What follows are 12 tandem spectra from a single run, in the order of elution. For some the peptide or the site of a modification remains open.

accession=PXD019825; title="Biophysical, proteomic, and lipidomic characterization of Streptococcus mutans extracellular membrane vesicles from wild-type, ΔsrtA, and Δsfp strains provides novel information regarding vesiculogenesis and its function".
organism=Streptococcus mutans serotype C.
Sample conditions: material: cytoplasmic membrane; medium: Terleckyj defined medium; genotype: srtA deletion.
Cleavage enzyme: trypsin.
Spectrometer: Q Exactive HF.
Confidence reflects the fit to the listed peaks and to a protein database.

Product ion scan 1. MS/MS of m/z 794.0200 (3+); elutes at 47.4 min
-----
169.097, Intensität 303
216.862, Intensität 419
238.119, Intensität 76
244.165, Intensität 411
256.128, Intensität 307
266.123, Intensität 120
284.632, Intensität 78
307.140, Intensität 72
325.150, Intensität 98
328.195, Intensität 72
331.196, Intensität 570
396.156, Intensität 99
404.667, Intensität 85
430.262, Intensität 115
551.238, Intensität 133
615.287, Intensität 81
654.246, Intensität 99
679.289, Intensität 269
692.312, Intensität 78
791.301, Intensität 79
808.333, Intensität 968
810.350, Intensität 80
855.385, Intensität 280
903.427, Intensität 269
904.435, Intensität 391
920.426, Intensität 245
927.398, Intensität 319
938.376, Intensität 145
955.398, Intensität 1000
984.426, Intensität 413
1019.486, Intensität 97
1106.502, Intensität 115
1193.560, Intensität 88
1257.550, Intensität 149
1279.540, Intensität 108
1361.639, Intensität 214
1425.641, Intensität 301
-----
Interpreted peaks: 169.097 PA internal | 238.119 PAS-H2O internal | 244.165 y2 | 256.128 PAS internal | 266.123 b2 | 331.196 y3 | 396.156 b7-NH3++ | 404.667 b7++ | 430.262 y4 | 551.238 b5 | 679.289 b6 | 692.312 y6 | 791.301 b7-NH3 | 808.333 b7 | 855.385 y7 | 920.426 y8-CH4SO | 927.398 a8 | 938.376 b8-NH3 | 955.398 b8 | 984.426 y8 | 1193.560 y11-CH4SO | 1257.550 y11 | 1279.540 b12-H2O | 1425.641 y13
Leading candidate: HQGNNQEFPASSVEYM(+15.99)DVSPK (prob. 0.99)
Calculated monoisotopic mass: 2379.0437 Da
Protein match: DNA-directed RNA polymerase subunit beta (rpoB, Q8DS46)
Protein positions: 600-620

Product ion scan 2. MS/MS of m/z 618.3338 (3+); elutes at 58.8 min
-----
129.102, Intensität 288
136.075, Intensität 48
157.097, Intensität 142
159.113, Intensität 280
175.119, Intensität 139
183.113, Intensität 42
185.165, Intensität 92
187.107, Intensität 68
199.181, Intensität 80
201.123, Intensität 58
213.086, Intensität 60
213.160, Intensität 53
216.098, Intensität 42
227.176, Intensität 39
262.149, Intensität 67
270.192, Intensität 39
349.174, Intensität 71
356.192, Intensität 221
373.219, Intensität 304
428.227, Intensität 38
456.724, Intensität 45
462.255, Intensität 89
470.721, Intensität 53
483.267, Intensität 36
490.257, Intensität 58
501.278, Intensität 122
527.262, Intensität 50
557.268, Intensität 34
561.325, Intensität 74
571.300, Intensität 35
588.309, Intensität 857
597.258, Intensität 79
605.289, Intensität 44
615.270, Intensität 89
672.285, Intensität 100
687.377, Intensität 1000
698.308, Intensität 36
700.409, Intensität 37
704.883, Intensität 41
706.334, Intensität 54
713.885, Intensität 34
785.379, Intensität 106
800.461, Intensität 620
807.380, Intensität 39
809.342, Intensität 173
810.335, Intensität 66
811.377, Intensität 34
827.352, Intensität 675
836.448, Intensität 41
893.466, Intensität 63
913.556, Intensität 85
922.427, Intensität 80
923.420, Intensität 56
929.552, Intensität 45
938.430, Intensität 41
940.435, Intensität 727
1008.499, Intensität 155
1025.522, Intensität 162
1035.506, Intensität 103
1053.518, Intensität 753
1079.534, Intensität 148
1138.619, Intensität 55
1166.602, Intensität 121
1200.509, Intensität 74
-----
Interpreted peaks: 159.113 VS-CO internal | 175.119 y1 | 185.165 IV-CO internal | 187.107 VS internal | 199.181 LL-CO internal | 201.123 a2 | 213.086 DP internal | 213.160 IV internal | 216.098 SQ internal | 227.176 LL internal | 356.192 y3-NH3 | 373.219 y3 | 470.721 b8++ | 483.267 y4-H2O | 501.278 y4 | 527.262 b9++ | 588.309 y5 | 597.258 b5-H2O | 615.270 b5 | 687.377 y6 | 800.461 y7 | 809.342 b7-H2O | 827.352 b7 | 922.427 b8-H2O | 940.435 b8 | 1025.522 a9 | 1035.506 b9-H2O | 1053.518 b9 | 1166.602 b10
Leading candidate: EVDRDPDLLIVSQPTR (prob. 0.90)
Calculated monoisotopic mass: 1851.9690 Da
Protein match: ABC transporter ATP-binding protein (IGS65_002670, A0AAX1K4I4)
Protein positions: 416-431
Another precursor seems to contribute: RLPIGYTKPDSPTFIIDESGHK, charge 4, m/z 618.58; its peaks: 270.192 b2 | 428.227 y4 | 557.268 y5 | 700.409 b6 | 785.379 y7 | 929.552 b8

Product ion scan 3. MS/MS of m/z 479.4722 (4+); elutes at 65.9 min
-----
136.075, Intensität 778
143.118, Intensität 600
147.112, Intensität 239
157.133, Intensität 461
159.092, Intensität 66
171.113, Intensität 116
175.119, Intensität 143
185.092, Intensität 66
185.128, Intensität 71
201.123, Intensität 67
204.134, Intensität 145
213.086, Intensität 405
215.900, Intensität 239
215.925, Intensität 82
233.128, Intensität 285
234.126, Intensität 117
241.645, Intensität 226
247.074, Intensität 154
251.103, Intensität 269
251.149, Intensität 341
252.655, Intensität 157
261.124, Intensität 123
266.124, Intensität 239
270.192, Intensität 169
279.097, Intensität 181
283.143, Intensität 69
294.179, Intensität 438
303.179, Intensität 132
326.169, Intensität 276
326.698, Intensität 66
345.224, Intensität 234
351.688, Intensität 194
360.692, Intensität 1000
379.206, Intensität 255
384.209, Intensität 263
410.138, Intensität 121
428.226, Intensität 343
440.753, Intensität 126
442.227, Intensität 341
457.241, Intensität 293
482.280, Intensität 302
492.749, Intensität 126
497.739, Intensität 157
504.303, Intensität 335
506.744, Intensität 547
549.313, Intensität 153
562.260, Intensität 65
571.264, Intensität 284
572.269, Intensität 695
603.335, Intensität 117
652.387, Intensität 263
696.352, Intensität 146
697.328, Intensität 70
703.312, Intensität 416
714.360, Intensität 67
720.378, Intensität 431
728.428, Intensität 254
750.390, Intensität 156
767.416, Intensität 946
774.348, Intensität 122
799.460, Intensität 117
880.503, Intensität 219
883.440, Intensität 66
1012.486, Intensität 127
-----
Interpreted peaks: 136.075 immonium Y | 147.112 y1 | 175.119 b3-H2O++ | 247.074 MD internal | 251.103 DY-CO internal | 252.655 b4++ | 270.192 b2 | 279.097 DY internal | 294.179 y2 | 303.179 b5++ | 351.688 b6-H2O++ | 360.692 b6++ | 410.138 MDY internal | 442.227 b7++ | 457.241 y3 | 497.739 b8-H2O++ | 504.303 b4 | 506.744 b8++ | 562.260 b9-H2O++ | 571.264 b9++ | 572.269 y4 | 703.312 y5 | 720.378 b6 | 774.348 y6 | 883.440 b7 | 1012.486 b8
Leading candidate: RLPHTDYEEAMDYFK (prob. 0.99)
Calculated monoisotopic mass: 1913.8618 Da
Protein match: DUF1700 domain-containing protein (IGS65_000255, A0AAX1K2G3)
Protein positions: 16-30

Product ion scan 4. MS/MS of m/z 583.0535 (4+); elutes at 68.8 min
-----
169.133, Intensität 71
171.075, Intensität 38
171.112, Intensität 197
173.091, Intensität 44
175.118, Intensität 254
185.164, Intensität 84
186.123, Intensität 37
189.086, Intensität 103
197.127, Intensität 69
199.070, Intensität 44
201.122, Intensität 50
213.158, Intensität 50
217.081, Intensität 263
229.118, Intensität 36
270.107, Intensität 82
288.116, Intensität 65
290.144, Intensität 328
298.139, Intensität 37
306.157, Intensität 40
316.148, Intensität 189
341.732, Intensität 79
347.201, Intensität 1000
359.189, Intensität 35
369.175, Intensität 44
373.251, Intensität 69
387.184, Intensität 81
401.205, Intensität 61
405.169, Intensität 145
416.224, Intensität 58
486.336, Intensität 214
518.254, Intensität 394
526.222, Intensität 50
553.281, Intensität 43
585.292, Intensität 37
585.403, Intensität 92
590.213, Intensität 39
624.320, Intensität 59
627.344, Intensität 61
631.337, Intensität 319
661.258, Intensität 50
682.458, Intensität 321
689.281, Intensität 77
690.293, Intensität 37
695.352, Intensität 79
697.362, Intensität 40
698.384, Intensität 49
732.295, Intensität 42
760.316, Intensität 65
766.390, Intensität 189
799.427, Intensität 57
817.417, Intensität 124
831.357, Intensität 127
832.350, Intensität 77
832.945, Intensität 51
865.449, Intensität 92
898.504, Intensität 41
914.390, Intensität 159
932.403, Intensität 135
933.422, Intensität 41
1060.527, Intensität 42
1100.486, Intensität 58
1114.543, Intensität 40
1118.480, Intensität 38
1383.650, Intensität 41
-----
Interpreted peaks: 175.118 y1 | 405.169 b3 | 518.254 b4 | 832.945 y14++
Leading candidate: FQELM(+15.99)ALGTPQEIYEFLKR (prob. 0.40) or something unlisted (prob. 0.60)

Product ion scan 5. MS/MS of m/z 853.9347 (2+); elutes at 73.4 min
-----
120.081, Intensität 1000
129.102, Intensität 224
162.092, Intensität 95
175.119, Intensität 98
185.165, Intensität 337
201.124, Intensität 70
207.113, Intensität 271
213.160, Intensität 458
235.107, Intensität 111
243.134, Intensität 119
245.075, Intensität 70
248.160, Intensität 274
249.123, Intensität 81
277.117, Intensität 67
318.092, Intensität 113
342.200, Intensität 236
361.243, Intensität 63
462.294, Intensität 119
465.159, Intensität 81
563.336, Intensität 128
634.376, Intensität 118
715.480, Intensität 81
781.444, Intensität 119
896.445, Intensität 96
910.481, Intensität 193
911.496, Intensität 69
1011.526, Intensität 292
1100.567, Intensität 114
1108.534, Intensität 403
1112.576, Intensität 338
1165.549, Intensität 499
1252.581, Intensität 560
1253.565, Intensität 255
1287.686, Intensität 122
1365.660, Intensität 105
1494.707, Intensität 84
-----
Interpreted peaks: 175.119 y1 | 185.165 a2 | 213.160 b2 | 342.200 b3 | 896.445 y7 | 1108.534 y9 | 1165.549 y10 | 1252.581 y11 | 1365.660 y12 | 1494.707 y13
Leading candidate: VLELSGPDNTEYTIR (prob. 0.99)
Calculated monoisotopic mass: 1705.8523 Da
Protein match: 3'-5' exoribonuclease YhaM family protein (IGS65_006085, A0AAX1K0H1)
Protein positions: 196-210

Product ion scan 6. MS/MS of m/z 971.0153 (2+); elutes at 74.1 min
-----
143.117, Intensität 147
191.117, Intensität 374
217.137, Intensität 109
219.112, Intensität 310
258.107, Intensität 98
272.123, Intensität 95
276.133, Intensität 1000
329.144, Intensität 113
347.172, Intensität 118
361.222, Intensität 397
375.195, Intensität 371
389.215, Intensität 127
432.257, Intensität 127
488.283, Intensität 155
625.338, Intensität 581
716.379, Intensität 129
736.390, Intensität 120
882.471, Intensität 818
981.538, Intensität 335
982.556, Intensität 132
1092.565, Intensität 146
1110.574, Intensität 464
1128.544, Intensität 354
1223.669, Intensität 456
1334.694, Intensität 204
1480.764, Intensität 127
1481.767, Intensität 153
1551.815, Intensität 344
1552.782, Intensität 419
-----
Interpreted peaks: 191.117 a2 | 219.112 b2 | 258.107 EQ internal | 276.133 b3 | 329.144 AEQ internal | 361.222 a4 | 375.195 y3 | 389.215 b4 | 488.283 y4 | 625.338 y5 | 882.471 y8 | 981.538 y9 | 1092.565 y10-H2O | 1110.574 y10 | 1223.669 y11 | 1334.694 y12-NH3 | 1480.764 y13 | 1481.767 y13 isotope | 1551.815 y14
Leading candidate: AFGIAEQLEVGTVHINNK isolated at M+1 (prob. 0.90)
Calculated monoisotopic mass: 1939.0163 Da

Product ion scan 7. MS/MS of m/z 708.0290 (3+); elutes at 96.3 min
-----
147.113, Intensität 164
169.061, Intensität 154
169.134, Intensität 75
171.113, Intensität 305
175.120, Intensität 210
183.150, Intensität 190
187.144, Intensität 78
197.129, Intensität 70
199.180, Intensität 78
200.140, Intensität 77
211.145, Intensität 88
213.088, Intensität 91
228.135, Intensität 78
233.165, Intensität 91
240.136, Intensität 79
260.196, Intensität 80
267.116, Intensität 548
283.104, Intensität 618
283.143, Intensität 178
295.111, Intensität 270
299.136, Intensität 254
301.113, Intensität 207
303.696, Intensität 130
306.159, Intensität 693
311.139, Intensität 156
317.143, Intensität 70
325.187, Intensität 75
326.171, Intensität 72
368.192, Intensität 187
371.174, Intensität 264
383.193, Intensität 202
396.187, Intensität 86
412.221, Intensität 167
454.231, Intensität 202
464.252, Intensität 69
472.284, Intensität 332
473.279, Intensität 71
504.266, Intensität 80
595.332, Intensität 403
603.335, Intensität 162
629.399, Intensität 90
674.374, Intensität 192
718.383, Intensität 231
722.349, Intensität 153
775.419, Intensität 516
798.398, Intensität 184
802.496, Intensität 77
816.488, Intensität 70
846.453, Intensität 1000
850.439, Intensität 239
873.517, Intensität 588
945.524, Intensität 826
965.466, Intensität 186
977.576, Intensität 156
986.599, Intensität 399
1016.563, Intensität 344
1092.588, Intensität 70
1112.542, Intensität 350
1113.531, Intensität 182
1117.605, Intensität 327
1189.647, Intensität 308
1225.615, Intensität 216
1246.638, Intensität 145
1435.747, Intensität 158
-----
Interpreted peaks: 169.061 b2-H2O | 175.120 y1 | 283.104 b3-H2O | 301.113 b3 | 306.159 y2 | 371.174 IC(+57.02)P internal | 396.187 b4-H2O | 718.383 y12++ | 722.349 y6 | 798.398 y13++ | 850.439 y7 | 965.466 y8 | 1112.542 y9 | 1225.615 y10 | 1435.747 y12
Leading candidate: EGNLIC(+57.02)PILFDKVTTDMR (prob. 0.99)
Calculated monoisotopic mass: 2121.0598 Da
Protein match: NADP-dependent glyceraldehyde-3-phosphate dehydrogenase (gapN, Q59931)
Protein positions: 355-372
Another precursor seems to contribute: GIETAVATAVDELK, charge 2, m/z 708.88; its peaks: 147.113 y1 | 171.113 b2 | 260.196 y2 | 504.266 y4 | 603.335 y5 | 674.374 y6 | 775.419 y7 | 846.453 y8 | 945.524 y9 | 1016.563 y10 | 1117.605 y11

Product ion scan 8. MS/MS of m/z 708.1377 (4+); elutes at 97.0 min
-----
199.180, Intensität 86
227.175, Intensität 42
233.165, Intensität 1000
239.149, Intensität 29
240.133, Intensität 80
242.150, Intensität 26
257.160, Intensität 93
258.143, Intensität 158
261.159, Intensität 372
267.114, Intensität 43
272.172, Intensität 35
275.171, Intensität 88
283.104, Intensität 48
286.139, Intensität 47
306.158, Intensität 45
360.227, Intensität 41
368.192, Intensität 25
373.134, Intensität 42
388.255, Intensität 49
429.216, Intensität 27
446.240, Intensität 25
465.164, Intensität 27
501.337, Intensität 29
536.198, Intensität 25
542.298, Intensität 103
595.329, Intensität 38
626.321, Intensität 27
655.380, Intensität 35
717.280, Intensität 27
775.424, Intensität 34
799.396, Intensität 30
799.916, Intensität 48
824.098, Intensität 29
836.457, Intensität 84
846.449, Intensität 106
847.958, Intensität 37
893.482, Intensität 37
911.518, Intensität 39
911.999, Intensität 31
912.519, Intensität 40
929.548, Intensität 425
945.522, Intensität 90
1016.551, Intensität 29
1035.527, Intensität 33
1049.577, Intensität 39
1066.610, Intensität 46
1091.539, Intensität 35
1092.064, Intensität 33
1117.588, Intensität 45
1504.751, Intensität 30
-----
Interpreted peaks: 199.180 LL-CO internal | 227.175 LL internal | 233.165 a2 | 242.150 IQ internal | 257.160 y2-H2O | 258.143 y2-NH3 | 261.159 b2 | 275.171 y2 | 286.139 VAD internal | 360.227 b3 | 373.134 ADAD internal | 388.255 y3 | 429.216 PSML internal | 465.164 DADY internal | 501.337 y4 | 542.298 PSMLL internal | 655.380 PSMLLI internal | 824.098 y22+++ | 911.518 y16++ | 912.519 y8-NH3 | 929.548 y8 | 1049.577 y18++ | 1066.610 y9
Leading candidate: FIVADADYLKEQGVTLHPSMLLIQK (prob. 0.90)
Calculated monoisotopic mass: 2828.5146 Da

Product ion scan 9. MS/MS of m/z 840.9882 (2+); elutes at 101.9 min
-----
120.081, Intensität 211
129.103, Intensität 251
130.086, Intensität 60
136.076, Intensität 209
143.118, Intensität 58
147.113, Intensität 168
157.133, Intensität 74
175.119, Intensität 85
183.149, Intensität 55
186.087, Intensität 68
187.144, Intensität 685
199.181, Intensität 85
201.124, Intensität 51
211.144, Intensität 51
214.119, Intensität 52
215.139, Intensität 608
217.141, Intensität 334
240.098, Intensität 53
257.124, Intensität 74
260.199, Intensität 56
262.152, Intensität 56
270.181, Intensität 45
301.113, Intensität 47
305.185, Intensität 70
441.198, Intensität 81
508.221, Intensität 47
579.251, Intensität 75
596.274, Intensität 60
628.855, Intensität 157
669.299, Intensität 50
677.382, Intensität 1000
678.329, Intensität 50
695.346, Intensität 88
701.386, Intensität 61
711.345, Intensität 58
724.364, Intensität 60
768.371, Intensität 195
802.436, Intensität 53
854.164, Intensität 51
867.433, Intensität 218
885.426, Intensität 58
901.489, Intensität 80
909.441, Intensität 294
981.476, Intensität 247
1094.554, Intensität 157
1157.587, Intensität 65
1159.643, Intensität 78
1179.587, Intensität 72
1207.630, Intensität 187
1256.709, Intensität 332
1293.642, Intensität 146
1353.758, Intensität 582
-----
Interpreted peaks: 129.103 y1-H2O | 130.086 y1-NH3 | 147.113 y1 | 183.149 LP-CO internal | 187.144 a2 | 211.144 LP internal | 214.119 VN internal | 215.139 b2 | 260.199 y2 | 628.855 y11++ | 669.299 PPMTNQ internal | 677.382 y12++ | 1159.643 y10 | 1256.709 y11 | 1353.758 y12
Leading candidate: TILPPMTNQVVNLIK (prob. 0.90)
Calculated monoisotopic mass: 1679.9644 Da
Protein match: Amino acid ABC transporter permease (IGS65_001105, A0AAX1K3L1)
Protein positions: 158-172

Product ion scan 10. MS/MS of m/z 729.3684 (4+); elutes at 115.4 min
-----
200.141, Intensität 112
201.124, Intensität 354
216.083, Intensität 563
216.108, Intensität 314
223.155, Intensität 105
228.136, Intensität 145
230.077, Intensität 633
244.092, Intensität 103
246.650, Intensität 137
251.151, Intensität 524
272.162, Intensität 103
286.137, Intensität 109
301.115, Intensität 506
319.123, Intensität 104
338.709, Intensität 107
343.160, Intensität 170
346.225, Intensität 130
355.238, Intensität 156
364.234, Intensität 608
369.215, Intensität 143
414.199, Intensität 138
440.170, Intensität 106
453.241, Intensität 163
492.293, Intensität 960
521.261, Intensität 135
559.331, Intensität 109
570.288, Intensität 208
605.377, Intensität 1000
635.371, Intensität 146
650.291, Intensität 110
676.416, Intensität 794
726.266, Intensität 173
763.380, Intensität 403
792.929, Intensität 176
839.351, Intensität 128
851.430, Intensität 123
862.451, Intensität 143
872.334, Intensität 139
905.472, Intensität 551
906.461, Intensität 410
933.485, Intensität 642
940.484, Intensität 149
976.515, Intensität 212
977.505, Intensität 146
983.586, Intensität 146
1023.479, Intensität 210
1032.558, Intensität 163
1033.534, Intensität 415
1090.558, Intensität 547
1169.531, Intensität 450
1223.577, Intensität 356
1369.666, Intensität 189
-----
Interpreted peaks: 200.141 NI-CO internal | 201.124 TV internal | 223.155 a2 | 228.136 NI internal | 230.077 ND internal | 244.092 y2-H2O | 246.650 b4++ | 251.151 b2 | 272.162 TVA internal | 286.137 GLD internal | 301.115 y3-H2O | 319.123 y3 | 338.709 b6++ | 343.160 LDN internal | 346.225 b3-H2O | 364.234 b3 | 414.199 LAND internal | 453.241 b8++ | 492.293 b4 | 605.377 b5 | 676.416 b6 | 872.334 y8 | 905.472 b8 | 976.515 b9 | 1033.534 b10 | 1090.558 b11 | 1169.531 y11 | 1369.666 y13
Leading candidate: HLIQLANDAGGLDNITVALIHAESEGDQ (prob. 0.90)
Calculated monoisotopic mass: 2913.4468 Da
Protein match: protein-serine/threonine phosphatase (IGS65_005505, A0AAX1K4X2)
Protein positions: 220-247
Another precursor seems to contribute: IIGIDLGTTNSAVAVLEGTESK, charge 3, m/z 730.06; its peaks: 763.380 y7 | 862.451 y8 | 933.485 y9 | 1032.558 y10

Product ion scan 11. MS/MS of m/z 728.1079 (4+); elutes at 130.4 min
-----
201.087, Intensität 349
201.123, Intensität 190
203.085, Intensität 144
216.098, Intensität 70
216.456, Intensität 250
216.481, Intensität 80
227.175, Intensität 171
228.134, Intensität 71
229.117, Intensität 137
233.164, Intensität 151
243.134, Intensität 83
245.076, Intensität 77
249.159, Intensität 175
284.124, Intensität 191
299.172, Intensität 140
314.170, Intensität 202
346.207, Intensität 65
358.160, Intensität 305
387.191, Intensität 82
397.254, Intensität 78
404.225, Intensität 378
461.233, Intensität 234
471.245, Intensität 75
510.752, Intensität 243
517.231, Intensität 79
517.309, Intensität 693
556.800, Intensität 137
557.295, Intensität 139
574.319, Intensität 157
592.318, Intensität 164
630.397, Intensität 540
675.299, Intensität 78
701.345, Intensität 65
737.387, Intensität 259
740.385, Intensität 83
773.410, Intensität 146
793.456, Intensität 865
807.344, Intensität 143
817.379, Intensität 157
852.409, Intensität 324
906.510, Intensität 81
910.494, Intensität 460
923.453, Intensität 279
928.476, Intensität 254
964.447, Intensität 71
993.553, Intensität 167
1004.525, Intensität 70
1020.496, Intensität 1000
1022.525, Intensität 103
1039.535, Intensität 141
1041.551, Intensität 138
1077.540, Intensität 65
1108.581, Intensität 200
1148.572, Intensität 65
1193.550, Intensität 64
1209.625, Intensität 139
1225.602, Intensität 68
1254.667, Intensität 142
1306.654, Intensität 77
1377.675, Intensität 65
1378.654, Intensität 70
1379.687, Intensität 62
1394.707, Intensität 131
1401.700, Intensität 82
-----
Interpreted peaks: 201.087 b2 | 201.123 y2-NH3 | 284.124 PAD internal | 314.170 b3 | 346.207 y3 | 358.160 IED internal | 461.233 y4 | 471.245 LIED internal | 510.752 y9++ | 557.295 y5-NH3 | 574.319 y5 | 675.299 b6-NH3 | 737.387 y6 | 807.344 b7 | 852.409 y7 | 923.453 y8 | 1020.496 y9 | 1401.700 b13-H2O
Leading candidate: AEIYTNDLGTDILIEDIPADYLDQAK (prob. 0.90)
Calculated monoisotopic mass: 2908.4230 Da
Protein match: Elongation factor G (fusA, Q8DVV4)
Protein positions: 183-208
Another precursor seems to contribute: AINLKEGDSLAAAFIANTDSIYILTQR, charge 4, m/z 727.89; its peaks: 299.172 b3 | 404.225 y3 | 517.309 y4 | 630.397 y5 | 793.456 y6 | 928.476 b9 | 1041.551 b10 | 1254.667 b13

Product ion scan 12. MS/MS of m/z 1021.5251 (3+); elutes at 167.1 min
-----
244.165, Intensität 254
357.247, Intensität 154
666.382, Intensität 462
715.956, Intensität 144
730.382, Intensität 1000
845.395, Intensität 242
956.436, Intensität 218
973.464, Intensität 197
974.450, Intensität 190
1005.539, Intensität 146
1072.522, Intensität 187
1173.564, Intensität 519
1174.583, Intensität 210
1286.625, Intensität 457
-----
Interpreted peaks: 244.165 y2 | 357.247 y3 | 666.382 y6-CH4SO | 730.382 y6 | 845.395 b8 | 956.436 b9-H2O | 973.464 y8 | 974.450 b9 | 1072.522 y9 | 1173.564 y10 | 1286.625 b12
Leading candidate: LAAEFSPEELAQYILTLTVQDPEM(+15.99)LPK (prob. 0.90)
Calculated monoisotopic mass: 3061.5570 Da
Protein match: DEAD-box ATP-dependent RNA helicase CshA (cshA, A0AAX1K0W5)
Protein positions: 408-434